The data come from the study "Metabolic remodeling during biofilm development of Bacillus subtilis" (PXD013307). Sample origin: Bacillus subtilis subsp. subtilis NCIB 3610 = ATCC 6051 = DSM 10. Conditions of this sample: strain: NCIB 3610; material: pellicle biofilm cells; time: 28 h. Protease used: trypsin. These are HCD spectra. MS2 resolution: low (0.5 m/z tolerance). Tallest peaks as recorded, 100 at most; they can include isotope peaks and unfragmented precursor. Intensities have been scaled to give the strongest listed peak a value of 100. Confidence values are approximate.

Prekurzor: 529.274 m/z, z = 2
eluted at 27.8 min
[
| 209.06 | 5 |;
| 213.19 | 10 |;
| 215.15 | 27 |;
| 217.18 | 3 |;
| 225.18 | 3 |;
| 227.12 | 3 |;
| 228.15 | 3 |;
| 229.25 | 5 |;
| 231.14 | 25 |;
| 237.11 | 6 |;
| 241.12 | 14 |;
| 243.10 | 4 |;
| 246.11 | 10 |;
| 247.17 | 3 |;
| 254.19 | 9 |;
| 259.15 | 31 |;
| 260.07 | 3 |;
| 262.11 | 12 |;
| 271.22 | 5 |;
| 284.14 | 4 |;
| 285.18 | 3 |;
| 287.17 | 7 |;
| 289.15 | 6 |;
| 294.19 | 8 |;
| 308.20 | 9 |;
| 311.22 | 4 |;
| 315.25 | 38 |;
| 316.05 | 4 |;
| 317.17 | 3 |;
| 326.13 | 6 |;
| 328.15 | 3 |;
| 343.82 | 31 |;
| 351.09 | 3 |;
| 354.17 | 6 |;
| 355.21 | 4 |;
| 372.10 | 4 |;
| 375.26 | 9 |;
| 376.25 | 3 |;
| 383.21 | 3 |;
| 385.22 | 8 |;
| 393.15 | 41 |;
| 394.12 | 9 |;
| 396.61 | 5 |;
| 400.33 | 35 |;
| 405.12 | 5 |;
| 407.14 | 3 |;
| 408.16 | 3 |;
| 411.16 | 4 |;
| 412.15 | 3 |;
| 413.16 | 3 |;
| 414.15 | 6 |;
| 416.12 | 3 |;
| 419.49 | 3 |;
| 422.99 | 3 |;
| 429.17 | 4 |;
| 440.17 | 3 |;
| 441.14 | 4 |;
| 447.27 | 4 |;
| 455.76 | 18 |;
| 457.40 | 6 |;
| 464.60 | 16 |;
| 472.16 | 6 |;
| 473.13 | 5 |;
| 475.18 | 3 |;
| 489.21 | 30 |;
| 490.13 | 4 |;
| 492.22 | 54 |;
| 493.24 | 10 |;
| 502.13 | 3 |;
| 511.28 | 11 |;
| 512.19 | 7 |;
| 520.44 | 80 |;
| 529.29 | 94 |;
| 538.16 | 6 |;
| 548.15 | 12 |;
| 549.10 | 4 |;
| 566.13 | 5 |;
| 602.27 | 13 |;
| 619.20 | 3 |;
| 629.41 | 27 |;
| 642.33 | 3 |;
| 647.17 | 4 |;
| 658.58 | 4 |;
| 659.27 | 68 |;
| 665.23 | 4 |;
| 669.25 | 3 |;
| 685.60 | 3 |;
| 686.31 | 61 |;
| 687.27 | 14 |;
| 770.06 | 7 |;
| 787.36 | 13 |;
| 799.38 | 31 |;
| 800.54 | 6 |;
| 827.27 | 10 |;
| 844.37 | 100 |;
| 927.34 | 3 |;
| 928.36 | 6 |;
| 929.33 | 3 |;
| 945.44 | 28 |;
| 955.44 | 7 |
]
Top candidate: EELGHVFAR
ID confidence: confident, 99%
Modified residues: none
Monoisotopic mass: 1056.5352 Da
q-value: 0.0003
Protein: Galactose-1-phosphate uridylyltransferase (galT, P39575)
Measured neutral mass: 1056.533 Da
Order not shown by the fragments: A8-R9
Annotated peaks: 231.14 = a2 | 241.12 = b2-H2O | 246.11 = y2 | 259.15 = b2 | 315.25 = y5^2+ | 343.82 = y6^2+ | 354.17 = b3-H2O | 372.10 = b3 | 393.15 = y3 | 394.12 = y3 M+1 | 400.33 = y7^2+ | 411.16 = b4-H2O | 429.17 = b4 | 455.76 = y8-H2O^2+ | 464.60 = y8^2+ | 475.18 = y4-NH3 | 492.22 = y4 | 493.24 = y4 M+1 | 520.44 = p-H2O^2+ | 548.15 = b5-H2O | 549.10 = b5-H2O M+1 | 566.13 = b5 | 629.41 = y5 | 665.23 = b6 | 669.25 = y6-NH3 | 686.31 = y6 | 687.27 = y6 M+1 | 799.38 = y7 | 800.54 = y7 M+1 | 928.36 = y8 | 929.33 = y8 M+1